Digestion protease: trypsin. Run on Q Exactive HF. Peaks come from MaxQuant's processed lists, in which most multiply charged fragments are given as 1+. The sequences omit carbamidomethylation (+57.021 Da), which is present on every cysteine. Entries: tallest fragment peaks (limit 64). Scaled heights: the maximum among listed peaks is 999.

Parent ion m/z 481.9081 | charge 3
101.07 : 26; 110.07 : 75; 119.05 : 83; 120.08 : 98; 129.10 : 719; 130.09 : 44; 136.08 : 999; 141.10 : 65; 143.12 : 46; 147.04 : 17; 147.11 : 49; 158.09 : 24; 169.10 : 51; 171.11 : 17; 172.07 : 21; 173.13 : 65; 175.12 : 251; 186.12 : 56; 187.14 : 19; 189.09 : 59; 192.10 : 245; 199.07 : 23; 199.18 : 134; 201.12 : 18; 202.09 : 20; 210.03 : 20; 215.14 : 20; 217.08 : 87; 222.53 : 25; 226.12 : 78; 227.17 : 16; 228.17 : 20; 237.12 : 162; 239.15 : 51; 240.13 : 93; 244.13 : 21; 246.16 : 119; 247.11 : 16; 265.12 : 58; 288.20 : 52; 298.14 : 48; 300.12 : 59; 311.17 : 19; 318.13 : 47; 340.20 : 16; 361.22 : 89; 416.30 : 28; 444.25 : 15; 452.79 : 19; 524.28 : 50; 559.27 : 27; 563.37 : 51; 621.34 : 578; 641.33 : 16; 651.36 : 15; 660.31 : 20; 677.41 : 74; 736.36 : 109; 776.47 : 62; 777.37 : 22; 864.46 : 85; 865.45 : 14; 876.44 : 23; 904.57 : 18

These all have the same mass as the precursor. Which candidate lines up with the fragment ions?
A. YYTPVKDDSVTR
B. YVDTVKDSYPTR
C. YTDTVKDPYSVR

Choice C, YTDTVKDPYSVR. The counts of b and y ions that match are 1 for A, 1 for B and 8 for C.

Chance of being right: 0.99
Explained peaks:
  136.08 imm(Y)
  158.09 y1-17
  173.13 internal TV-28
  175.12 y1
  189.09 internal TD-28
  199.07 internal TD-18
  201.12 internal TV
  217.08 internal TD
  228.17 internal VK
  237.12 a2
  244.13 internal KD
  247.11 b2-18
  265.12 b2
  300.12 internal TDT-18
  311.17 y5^2
  318.13 internal TDT
  361.22 y3
  444.25 internal DTVK
  524.28 y4
  621.34 y5
  736.36 y6
  864.46 y7